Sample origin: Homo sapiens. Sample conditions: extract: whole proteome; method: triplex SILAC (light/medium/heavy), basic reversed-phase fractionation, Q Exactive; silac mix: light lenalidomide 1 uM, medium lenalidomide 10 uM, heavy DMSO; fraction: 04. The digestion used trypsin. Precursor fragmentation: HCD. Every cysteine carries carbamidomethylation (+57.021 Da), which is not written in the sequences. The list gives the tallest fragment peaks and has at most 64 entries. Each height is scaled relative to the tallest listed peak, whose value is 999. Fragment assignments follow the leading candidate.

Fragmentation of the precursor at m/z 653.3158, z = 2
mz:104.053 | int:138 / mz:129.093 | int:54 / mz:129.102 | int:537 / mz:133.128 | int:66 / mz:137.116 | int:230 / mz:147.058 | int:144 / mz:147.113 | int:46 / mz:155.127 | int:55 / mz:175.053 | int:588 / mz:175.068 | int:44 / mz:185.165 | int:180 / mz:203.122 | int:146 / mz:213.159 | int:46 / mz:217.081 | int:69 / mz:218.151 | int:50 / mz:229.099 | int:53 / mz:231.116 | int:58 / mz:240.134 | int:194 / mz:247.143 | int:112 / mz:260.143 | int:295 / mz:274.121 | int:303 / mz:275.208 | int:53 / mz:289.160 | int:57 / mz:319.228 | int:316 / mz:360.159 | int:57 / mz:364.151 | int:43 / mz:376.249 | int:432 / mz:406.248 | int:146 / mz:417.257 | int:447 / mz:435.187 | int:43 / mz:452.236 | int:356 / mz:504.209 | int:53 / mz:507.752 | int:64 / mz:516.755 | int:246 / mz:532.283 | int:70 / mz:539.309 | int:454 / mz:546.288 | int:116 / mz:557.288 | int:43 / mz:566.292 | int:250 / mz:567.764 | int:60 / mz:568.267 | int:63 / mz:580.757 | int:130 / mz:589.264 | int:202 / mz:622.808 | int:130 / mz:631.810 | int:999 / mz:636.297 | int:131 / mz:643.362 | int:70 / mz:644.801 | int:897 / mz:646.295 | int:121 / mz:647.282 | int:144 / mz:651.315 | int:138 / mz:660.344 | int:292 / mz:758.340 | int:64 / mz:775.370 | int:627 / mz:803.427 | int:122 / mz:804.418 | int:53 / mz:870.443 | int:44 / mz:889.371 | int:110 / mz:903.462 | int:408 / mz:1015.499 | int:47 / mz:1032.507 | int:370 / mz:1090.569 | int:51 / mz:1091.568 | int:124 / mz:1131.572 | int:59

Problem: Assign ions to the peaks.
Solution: 104.053 [M immonium], 129.102 [y1-H2O], 147.058 [a1], 147.113 [y1], 175.053 [b1], 274.121 [b2], 417.257 [y4], 452.236 [y8++], 507.752 [y9-H2O++], 516.755 [y9++], 532.283 [y5], 557.288 [y10-H2O++], 566.292 [y10++], 644.801 [precursor-NH3++], 660.344 [y6], 758.340 [y7-NH3], 775.370 [y7], 889.371 [b7], 903.462 [y8], 1032.507 [y9], 1131.572 [y10]

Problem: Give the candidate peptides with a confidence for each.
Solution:
#1 (+43.01)-MVEKDQDGGRK, 99%

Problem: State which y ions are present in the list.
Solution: y1, y4, y5, y6, y7, y8, y9 and y10.

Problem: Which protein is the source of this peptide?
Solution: Small ribosomal subunit protein eS19 (RPS19, P39019), residues 112 to 122.

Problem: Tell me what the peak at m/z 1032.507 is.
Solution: m/z 1032.507: y9, the last 9 residues (EKDQDGGRK), charge 1+.